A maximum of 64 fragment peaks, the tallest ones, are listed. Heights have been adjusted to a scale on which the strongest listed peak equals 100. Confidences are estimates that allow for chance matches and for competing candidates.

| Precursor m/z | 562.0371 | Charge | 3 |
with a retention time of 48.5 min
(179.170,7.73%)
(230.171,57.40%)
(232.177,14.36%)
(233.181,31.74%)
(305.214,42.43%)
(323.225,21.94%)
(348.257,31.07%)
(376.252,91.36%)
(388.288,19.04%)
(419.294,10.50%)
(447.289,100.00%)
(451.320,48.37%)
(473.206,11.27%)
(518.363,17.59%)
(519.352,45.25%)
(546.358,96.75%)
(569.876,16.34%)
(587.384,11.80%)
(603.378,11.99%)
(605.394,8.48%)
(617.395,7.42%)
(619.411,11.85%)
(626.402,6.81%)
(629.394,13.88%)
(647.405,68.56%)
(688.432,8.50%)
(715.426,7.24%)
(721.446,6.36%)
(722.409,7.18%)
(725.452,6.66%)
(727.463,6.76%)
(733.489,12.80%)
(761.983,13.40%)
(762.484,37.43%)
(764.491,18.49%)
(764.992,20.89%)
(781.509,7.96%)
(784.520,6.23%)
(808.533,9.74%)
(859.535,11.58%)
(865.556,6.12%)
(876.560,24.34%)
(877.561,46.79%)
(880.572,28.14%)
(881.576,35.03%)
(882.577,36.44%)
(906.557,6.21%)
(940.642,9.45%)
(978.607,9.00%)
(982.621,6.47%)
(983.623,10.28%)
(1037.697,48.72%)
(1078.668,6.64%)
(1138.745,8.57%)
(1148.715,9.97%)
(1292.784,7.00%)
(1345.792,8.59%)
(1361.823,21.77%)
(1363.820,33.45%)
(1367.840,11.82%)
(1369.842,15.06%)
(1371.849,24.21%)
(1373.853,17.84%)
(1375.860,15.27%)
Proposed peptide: (tmtpro)-AAVTPGK(tmtpro)K(tmtpro)
Probability: 99%
PTMs: a TMTpro tag on the N-terminus, a TMTpro tag on K7 and a TMTpro tag on K8
Molecular formula: C58[13C]21H137N13[15N]6O19
Calculated monoisotopic mass: 1683.0865 Da
Error: +1.8 ppm
Matched intensity: 48%
Protein's organism: Mus musculus
Measured neutral mass: 1683.089 Da
Order not fixed by the main ion series: G6-K7
Interpreted peaks: whole tag at 305.214, a1 at 348.257, b1 at 376.252, a2 at 419.294, b2 at 447.289, y1 at 451.320, a3 at 518.363, y4^2 at 519.352, b3 at 546.358, y5^2 at 569.876, internal PGK(tmtpro) at 587.384, b7^2 at 617.395, y6^2 at 619.411, b4-18 at 629.394, b4 at 647.405, internal TPGK(tmtpro) at 688.432, y3 at 940.642, y4 at 1037.697, y5 at 1138.745

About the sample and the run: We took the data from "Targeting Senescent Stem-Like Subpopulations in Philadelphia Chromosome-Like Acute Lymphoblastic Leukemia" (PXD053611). The sample originates from Mus musculus. Conditions of this sample: run type: fraction series; material: leukemia cells from xenograft; health: CRLF2-rearranged Ph-like B-cell acute lymphoblastic leukemia; treatment: ruxolitinib in vivo; extract: TiO2 phosphopeptide enrichment; mixed channels: ruxolitinib 0, 3, 7, 28, 56 days in two xenograft models; fraction: 17. Proteolysis: trypsin. Peptides were fragmented with HCD and the spectra were recorded on Q Exactive HF.